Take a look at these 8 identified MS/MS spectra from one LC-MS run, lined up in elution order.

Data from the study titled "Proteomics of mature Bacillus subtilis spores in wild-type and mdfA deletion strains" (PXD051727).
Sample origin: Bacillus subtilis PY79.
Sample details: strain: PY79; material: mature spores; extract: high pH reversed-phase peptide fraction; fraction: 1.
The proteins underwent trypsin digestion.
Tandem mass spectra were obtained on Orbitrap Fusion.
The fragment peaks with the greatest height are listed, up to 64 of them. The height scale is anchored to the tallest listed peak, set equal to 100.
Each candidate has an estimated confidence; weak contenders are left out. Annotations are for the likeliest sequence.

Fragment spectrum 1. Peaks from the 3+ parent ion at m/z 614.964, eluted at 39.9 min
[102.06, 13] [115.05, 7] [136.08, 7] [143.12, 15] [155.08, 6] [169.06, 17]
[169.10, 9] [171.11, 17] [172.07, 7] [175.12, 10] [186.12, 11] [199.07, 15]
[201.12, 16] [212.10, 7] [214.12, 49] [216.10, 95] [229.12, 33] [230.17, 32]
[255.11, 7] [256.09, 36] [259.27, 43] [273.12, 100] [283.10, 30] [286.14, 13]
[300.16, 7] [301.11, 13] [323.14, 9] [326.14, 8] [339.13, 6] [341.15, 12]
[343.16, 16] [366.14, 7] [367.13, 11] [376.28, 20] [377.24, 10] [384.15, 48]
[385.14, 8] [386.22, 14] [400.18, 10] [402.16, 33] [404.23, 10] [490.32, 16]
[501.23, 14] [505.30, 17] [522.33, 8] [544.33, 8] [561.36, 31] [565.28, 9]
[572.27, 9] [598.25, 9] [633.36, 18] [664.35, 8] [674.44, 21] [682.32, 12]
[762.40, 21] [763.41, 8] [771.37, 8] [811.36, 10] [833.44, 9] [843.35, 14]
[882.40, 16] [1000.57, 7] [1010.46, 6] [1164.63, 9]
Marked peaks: y1+ at 175.12, y3+ at 404.23, y5+ at 682.32, y6+ at 811.36, y7+ at 882.40, y8+ at 1010.46, b1+ at 377.24, b2+ at 505.30, b3+ at 633.36, b4+ at 762.40, b5+ at 833.44, y3-H2O+ at 386.22, imm. E at 102.06, imm. Y at 136.08, tag ion at 230.17
Plausible peptides: {"[TMT6plex]-FQQEAQAEYDQTR": "99%"}

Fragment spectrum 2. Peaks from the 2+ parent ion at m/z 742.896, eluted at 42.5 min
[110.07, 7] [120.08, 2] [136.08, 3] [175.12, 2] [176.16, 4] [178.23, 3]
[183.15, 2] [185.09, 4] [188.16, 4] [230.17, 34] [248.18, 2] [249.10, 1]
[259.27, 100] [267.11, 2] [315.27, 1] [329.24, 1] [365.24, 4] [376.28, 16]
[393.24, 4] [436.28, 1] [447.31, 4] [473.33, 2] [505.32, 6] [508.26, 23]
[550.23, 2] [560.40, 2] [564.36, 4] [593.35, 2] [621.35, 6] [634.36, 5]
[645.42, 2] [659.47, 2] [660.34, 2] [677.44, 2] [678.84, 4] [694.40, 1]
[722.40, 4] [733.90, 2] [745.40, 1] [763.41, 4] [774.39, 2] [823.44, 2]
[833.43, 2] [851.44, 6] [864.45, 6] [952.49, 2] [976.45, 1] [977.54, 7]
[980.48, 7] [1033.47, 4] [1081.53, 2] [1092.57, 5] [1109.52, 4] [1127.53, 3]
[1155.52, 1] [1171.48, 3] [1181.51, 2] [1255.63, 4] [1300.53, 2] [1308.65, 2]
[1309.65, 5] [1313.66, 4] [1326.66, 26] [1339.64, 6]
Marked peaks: y1+ at 376.28, y2+ at 505.32, y3+ at 634.36, y4+ at 763.41, y5+ at 864.45, y6+ at 977.54, y7+ at 1092.57, b1+ at 393.24, b2+ at 508.26, b3+ at 621.35, b4+ at 722.40, b5+ at 851.44, b6+ at 980.48, b7+ at 1109.52, y4-H2O+ at 745.40, b5-H2O+ at 833.43, a1+ at 365.24, a3+ at 593.35, a4+ at 694.40, a5+ at 823.44, a6+ at 952.49, a7+ at 1081.53, p-H2O++ at 733.90, imm. Y at 136.08, tag ion at 230.17
Plausible peptides: {"[TMT6plex]-YDLTEEEK[TMT6plex]": "99%"}

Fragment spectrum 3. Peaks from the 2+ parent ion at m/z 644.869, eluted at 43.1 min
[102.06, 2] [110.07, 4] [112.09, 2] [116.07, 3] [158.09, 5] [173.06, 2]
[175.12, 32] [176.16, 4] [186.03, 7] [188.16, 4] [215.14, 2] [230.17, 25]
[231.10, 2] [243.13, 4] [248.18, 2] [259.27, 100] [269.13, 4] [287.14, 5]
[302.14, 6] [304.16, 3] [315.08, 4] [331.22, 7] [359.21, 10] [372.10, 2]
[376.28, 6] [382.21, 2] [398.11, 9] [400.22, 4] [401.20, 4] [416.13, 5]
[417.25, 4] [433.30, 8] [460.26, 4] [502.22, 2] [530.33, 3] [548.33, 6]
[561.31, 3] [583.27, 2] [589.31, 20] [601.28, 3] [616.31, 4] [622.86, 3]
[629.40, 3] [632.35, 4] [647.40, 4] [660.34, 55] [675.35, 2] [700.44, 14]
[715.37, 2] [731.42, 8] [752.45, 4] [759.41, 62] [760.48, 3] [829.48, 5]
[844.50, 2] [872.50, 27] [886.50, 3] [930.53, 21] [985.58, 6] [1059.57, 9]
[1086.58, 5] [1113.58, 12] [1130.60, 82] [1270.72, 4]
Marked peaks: y1+ at 175.12, y2+ at 304.16, y3+ at 417.25, y4+ at 530.33, y5+ at 629.40, y6+ at 700.44, y7+ at 829.48, y8+ at 930.53, b1+ at 359.21, b2+ at 460.26, b3+ at 589.31, b4+ at 660.34, b5+ at 759.41, b6+ at 872.50, b7+ at 985.58, y1-NH3+ at 158.09, y2-NH3+ at 287.14, y3-NH3+ at 400.22, a1+ at 331.22, a3+ at 561.31, a4+ at 632.35, a5+ at 731.42, a6+ at 844.50, internal-LE-CO at 215.14, internal-TE at 231.10, internal-LE at 243.13, internal-TEA at 302.14, internal-TEAV at 401.20, imm. E at 102.06, imm. R-NH3 at 112.09, tag ion at 230.17
Plausible peptides: {"[TMT6plex]-ETEAVILER": "99%"}

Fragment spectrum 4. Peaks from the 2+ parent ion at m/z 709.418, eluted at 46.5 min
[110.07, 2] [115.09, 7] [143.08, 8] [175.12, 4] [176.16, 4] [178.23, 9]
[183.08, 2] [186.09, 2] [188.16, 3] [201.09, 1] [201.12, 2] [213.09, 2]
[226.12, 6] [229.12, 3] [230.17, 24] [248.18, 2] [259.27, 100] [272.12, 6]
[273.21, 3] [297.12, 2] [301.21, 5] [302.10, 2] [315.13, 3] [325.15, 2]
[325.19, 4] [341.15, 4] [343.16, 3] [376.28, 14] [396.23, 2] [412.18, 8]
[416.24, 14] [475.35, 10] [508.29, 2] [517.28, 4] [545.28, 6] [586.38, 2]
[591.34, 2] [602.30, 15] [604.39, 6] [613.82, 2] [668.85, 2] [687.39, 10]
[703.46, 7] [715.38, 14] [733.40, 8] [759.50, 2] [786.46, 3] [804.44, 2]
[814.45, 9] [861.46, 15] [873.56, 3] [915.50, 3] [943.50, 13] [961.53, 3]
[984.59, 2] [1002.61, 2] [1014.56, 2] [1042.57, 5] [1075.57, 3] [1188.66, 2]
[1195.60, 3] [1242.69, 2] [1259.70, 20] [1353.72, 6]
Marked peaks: y1+ at 376.28, y2+ at 475.35, y3+ at 604.39, y4+ at 703.46, y6+ at 873.56, y7+ at 1002.61, b1+ at 301.21, b2+ at 416.24, b3+ at 545.28, b4+ at 602.30, b5+ at 715.38, b6+ at 814.45, b7+ at 943.50, b8+ at 1042.57, y3-H2O+ at 586.38, y7-H2O+ at 984.59, a1+ at 273.21, a3+ at 517.28, a5+ at 687.39, a6+ at 786.46, a7+ at 915.50, internal-DEG at 302.10, tag ion at 230.17
Plausible peptides: {"[TMT6plex]-ADEGIVEVK[TMT6plex]": "99%"}

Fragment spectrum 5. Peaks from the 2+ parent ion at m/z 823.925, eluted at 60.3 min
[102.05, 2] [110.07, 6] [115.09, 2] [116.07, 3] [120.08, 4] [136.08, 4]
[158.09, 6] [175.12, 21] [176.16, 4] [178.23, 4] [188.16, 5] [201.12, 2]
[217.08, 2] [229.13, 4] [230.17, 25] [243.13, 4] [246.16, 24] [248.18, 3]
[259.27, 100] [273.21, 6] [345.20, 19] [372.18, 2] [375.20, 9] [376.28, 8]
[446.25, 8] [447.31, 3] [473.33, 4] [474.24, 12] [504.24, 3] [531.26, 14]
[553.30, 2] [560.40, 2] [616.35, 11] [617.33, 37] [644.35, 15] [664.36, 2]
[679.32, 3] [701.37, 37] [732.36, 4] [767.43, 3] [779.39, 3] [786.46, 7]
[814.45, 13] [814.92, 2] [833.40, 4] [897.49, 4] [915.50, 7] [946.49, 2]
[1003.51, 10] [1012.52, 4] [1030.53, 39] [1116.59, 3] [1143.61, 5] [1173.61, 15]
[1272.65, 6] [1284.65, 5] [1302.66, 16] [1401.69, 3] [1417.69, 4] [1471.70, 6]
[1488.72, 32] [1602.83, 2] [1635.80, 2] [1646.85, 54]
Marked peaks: y1+ at 175.12, y2+ at 246.16, y3+ at 375.20, y4+ at 504.24, y5+ at 617.33, y6+ at 732.36, y7+ at 833.40, y8+ at 946.49, y9+ at 1003.51, y10+ at 1116.59, y11+ at 1173.61, y12+ at 1302.66, b1+ at 345.20, b2+ at 474.24, b3+ at 531.26, b4+ at 644.35, b5+ at 701.37, b6+ at 814.45, b7+ at 915.50, b8+ at 1030.53, b9+ at 1143.61, b10+ at 1272.65, b11+ at 1401.69, y1-NH3+ at 158.09, y2-NH3+ at 229.13, y12-H2O+ at 1284.65, b7-H2O+ at 897.49, b8-H2O+ at 1012.52, a2+ at 446.25, a4+ at 616.35, a6+ at 786.46, p-H2O++ at 814.92, p+ at 1646.85, internal-TD at 217.08, internal-LE at 243.13, internal-LEE at 372.18, imm. E at 102.05, tag ion at 230.17
Plausible peptides: {"[TMT6plex]-DEGLGITDLEEAR": "99%"}

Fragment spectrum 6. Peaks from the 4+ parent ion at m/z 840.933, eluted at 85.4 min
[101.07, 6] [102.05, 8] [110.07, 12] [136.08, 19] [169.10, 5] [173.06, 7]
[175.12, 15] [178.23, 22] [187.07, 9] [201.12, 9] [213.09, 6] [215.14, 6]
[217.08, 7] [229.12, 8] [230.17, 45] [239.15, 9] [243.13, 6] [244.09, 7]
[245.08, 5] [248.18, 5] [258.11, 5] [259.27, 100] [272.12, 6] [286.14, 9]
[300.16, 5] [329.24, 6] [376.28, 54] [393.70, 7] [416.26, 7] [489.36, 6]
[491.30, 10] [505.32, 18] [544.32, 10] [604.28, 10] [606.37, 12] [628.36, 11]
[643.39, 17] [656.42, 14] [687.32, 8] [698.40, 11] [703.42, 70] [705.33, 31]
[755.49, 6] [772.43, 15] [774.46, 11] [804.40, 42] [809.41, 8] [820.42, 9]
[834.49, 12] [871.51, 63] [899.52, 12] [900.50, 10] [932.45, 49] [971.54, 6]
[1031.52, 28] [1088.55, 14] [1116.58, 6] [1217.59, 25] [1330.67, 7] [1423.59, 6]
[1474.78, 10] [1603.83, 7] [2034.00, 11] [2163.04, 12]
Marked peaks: y1+ at 376.28, y2+ at 505.32, y3+ at 606.37, y4+ at 703.42, y5+ at 774.46, y6+ at 871.51, b4+ at 604.28, b5+ at 705.33, b6+ at 804.40, b7+ at 932.45, b8+ at 1031.52, b9+ at 1088.55, b10+ at 1217.59, b11+ at 1330.67, b5-H2O+ at 687.32, internal-AP at 169.10, internal-GD at 173.06, internal-GE at 187.07, internal-TV at 201.12, internal-TI at 215.14, internal-DT at 217.08, internal-EI at 243.13, internal-EGA at 258.11, internal-VGE at 286.14, internal-GEI at 300.16, imm. Q at 101.07, imm. E at 102.05, tag ion at 230.17
Plausible peptides: {"[TMT6plex]-DSGDTVQVGEIIGTISEGAGESSAPAPTEK[TMT6plex]": "90%"}

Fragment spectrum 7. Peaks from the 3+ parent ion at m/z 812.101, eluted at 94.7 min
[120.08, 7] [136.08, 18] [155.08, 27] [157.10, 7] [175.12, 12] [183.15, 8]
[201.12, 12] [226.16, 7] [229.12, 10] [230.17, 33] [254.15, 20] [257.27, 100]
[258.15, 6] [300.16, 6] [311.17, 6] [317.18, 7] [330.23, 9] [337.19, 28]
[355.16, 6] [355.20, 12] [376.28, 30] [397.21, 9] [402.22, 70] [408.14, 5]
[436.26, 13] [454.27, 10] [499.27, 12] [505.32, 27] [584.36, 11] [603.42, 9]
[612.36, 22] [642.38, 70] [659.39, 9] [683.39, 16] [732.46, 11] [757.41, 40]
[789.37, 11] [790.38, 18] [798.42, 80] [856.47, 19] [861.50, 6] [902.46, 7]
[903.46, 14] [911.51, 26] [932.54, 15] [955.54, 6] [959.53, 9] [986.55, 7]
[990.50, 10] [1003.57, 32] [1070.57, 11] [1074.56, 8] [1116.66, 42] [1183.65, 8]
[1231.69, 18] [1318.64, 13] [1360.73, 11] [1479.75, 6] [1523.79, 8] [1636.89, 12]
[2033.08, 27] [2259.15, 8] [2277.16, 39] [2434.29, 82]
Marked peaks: y1+ at 175.12, y3+ at 603.42, y4+ at 732.46, y5+ at 861.50, y6+ at 932.54, y7+ at 1003.57, y8+ at 1116.66, y9+ at 1231.69, y10+ at 1360.73, y11+ at 1523.79, y12+ at 1636.89, y16+ at 2033.08, b2+ at 402.22, b3+ at 499.27, b4+ at 612.36, b5+ at 683.39, b6+ at 798.42, b7+ at 911.51, b8+ at 1074.56, b10+ at 1318.64, y7-NH3+ at 986.55, y14-NH3++ at 903.46, a4+ at 584.36, p+ at 2434.29, internal-IAD at 300.16, internal-DPIA at 397.21, internal-YED at 408.14, imm. Y at 136.08, tag ion at 230.17
Plausible peptides: {"[TMT6plex]-GDPIADLYEDIAAEEK[TMT6plex]AR": "99%"}

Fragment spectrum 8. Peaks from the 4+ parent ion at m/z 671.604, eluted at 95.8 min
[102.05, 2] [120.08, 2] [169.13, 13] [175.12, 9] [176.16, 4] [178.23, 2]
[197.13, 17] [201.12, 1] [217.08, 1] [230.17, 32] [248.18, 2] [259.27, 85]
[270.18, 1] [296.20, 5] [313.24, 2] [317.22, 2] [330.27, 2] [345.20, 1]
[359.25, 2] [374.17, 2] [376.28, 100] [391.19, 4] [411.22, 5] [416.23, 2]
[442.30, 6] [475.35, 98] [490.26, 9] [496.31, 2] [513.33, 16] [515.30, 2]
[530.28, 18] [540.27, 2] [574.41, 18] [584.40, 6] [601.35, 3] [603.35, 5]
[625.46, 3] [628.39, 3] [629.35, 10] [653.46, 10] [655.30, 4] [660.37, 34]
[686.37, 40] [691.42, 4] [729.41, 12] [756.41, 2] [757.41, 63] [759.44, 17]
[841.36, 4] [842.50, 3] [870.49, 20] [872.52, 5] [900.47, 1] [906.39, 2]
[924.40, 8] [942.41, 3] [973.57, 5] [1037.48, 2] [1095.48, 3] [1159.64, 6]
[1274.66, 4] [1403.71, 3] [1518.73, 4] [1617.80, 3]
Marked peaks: y1+ at 175.12, y3+ at 391.19, y4+ at 490.26, y5+ at 603.35, y6+ at 660.37, y7+ at 759.44, y8+ at 872.52, y9+ at 973.57, y11+ at 1159.64, y12+ at 1274.66, y13+ at 1403.71, y14+ at 1518.73, y15+ at 1617.80, b1+ at 345.20, b2+ at 416.23, b3+ at 530.28, b4+ at 629.35, b5+ at 686.37, b6+ at 757.41, b7+ at 870.49, y3-NH3+ at 374.17, a4+ at 601.35, a6+ at 729.41, a7+ at 842.50, internal-LVG at 270.18, internal-PVV at 296.20, internal-PVVD at 411.22, internal-PVVDE at 540.27, internal-PVVDED at 655.30, imm. E at 102.05, tag ion at 230.17
Plausible peptides: {"[TMT6plex]-DANVGAIPVVDEDGETLVGIVTDR": "99%"}